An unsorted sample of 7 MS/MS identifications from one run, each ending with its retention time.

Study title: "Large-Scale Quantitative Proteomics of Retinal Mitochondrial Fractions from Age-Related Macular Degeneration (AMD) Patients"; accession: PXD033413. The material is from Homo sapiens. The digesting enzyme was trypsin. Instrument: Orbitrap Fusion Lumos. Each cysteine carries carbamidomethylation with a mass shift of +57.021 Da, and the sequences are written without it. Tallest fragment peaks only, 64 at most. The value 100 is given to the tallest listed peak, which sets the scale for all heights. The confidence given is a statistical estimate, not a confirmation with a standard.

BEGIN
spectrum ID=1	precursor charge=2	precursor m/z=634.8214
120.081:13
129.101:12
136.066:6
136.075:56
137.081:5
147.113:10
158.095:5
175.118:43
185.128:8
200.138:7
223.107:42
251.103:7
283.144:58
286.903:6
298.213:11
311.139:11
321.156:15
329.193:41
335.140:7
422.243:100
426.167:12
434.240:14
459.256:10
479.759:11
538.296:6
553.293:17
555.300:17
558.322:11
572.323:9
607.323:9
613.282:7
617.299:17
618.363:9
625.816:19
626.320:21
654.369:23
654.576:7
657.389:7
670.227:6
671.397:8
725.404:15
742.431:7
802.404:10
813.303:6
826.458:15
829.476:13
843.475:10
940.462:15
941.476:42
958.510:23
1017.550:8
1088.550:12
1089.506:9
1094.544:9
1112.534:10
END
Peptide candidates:
  YFDTAVSRPGR - firm, 99%
Peaks accounted for:
mz,ion
175.118,y1
329.193,y3
572.323,y5
671.397,y6
742.431,y7
843.475,y8
422.243,y8²⁺
958.510,y9
479.759,y9²⁺
553.293,y10²⁺
311.139,b2
426.167,b3
940.462,b8
1094.544,b10
158.095,y1-NH3
555.300,y5-NH3
654.369,y6-NH3
725.404,y7-NH3
826.458,y8-NH3
941.476,y9-NH3
1088.550,y10-NH3
283.144,a2
625.816,prec-H2O²⁺
626.320,prec-NH3²⁺
120.081,imm. F
136.075,imm. Y
137.081,imm. Y+i
RT: 30.2 min

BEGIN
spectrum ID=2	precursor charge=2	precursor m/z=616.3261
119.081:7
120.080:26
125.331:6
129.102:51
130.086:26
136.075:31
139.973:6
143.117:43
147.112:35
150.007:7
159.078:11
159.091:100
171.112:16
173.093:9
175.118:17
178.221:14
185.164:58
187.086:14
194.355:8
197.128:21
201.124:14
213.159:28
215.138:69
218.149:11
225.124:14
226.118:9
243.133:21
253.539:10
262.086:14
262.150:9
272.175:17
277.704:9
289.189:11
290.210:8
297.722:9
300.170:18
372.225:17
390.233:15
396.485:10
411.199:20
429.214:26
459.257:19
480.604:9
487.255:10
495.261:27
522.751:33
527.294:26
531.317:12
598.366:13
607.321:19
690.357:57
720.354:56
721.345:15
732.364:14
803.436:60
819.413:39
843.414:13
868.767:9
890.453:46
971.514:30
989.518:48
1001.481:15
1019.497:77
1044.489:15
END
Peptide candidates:
  ELWLYHTAAK - firm, 99%
Peaks accounted for:
mz,ion
147.112,y1
218.149,y2
289.189,y3
390.233,y4
527.294,y5
690.357,y6
803.436,y7
989.518,y8
495.261,y8²⁺
243.133,b2
429.214,b3
129.102,y1-H2O
130.086,y1-NH3
201.124,y2-NH3
372.225,y4-H2O
971.514,y8-H2O
225.124,b2-H2O
411.199,b3-H2O
215.138,a2
607.321,prec-H2O²⁺
173.093,internal TA
272.175,internal LW-CO
300.170,internal LW
136.075,imm. Y
159.091,imm. W
RT: 53.7 min

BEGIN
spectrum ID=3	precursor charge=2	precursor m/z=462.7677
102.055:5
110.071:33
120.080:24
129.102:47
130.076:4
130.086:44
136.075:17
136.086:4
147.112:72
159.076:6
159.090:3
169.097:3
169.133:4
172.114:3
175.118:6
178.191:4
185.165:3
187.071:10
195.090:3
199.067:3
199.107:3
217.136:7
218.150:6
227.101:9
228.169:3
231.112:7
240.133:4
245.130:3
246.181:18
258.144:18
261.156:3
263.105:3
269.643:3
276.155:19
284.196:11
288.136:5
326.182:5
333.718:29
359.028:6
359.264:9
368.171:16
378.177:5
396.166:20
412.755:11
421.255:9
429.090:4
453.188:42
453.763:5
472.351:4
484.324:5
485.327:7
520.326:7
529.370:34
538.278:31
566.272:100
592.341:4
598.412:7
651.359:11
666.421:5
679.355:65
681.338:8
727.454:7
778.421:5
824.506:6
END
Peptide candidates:
  (-17.03)-QFHGLLVK - firm, 99%
Peaks accounted for:
mz,ion
147.112,y1
246.181,y2
359.264,y3
472.351,y4
529.370,y5
333.718,y6²⁺
396.166,b3
453.188,b4
566.272,b5
679.355,b6
778.421,b7
129.102,y1-H2O
130.086,y1-NH3
228.169,y2-H2O
231.112,a2
368.171,a3
538.278,a5
651.359,a6
453.763,prec-H2O²⁺
284.196,internal GLL
421.255,internal HGLL
110.071,imm. H
120.080,imm. F
RT: 73.8 min

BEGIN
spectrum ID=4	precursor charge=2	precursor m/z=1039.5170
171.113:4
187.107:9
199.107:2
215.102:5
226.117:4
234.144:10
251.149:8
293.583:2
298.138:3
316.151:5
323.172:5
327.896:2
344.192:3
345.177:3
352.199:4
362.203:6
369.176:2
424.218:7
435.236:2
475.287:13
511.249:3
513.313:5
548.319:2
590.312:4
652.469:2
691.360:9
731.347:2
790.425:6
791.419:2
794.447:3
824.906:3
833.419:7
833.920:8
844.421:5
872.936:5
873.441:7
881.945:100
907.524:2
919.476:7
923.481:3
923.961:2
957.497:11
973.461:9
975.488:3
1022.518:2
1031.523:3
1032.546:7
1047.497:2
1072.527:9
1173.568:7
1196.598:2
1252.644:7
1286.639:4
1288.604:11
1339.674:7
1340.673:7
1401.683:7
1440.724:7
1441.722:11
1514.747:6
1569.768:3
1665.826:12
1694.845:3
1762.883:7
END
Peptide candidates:
  DVTPPQTSGYIEVTDLQSK - firm, 99%
Peaks accounted for:
mz,ion
234.144,y2
362.203,y3
475.287,y4
590.312,y5
691.360,y6
790.425,y7
919.476,y8
1032.546,y9
1252.644,y11
1339.674,y12
1440.724,y13
1665.826,y15
833.419,y15²⁺
1762.883,y16
881.945,y16²⁺
215.102,b2
316.151,b3
1288.604,b12
344.192,y3-H2O
345.177,y3-NH3
824.906,y15-NH3²⁺
872.936,y16-H2O²⁺
923.961,y17-NH3²⁺
298.138,b3-H2O
187.107,a2
171.113,internal TP-CO
199.107,internal TP
226.117,internal PQ
323.172,internal PPQ
424.218,internal TPPQ
511.249,internal PPQTS
833.920,y15²⁺+i
873.441,y16-H2O²⁺+i
1340.673,y12+i
1441.722,y13+i
RT: 84.8 min

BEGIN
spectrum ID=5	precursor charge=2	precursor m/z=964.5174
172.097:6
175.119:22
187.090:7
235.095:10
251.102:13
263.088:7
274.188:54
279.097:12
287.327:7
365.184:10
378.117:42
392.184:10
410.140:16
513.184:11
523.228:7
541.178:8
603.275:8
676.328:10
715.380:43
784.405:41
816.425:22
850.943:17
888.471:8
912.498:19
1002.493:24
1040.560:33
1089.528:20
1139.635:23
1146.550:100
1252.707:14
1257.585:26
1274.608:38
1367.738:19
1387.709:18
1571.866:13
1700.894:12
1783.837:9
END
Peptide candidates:
  KVEGFDLVQKPSYYVR - firm, 99%
Peaks accounted for:
mz,ion
175.119,y1
274.188,y2
784.405,y6
912.498,y7
1040.560,y8
1139.635,y9
1252.707,y10
1367.738,y11
1700.894,y14
850.943,y14²⁺
676.328,b6
888.471,b8
RT: 63.0 min

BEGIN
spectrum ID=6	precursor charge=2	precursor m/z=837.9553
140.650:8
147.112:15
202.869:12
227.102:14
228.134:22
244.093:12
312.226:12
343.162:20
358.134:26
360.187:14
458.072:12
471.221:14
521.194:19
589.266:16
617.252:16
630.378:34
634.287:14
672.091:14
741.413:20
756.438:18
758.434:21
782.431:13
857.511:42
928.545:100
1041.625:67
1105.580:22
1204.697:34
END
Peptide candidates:
  INDQYIAVQGAELIK - firm, 99%
Peaks accounted for:
mz,ion
147.112,y1
630.378,y6
758.434,y7
857.511,y8
928.545,y9
1041.625,y10
1204.697,y11
228.134,b2
343.162,b3
471.221,b4
634.287,b5
741.413,y7-NH3
617.252,b5-NH3
244.093,internal DQ
358.134,internal NDQ
RT: 91.2 min

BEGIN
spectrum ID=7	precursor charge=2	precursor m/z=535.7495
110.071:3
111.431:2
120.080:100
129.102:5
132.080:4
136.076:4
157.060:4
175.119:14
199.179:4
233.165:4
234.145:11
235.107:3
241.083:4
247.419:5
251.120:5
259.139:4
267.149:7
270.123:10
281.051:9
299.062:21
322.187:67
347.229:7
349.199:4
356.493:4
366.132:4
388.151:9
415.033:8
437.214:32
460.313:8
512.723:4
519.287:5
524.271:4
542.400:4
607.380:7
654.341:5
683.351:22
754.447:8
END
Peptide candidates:
  (-17.03)-QEFFVDFR - firm, 99%
Peaks accounted for:
mz,ion
175.119,y1
322.187,y2
437.214,y3
683.351,y5
241.083,b2
388.151,b3
120.080,imm. F
Probable co-eluting peptide: EWFFLISK, charge 2, m/z 535.29; its peaks: y2 234.145, y3 347.229, y4 460.313, y5 607.380, y6 754.447
RT: 137.1 min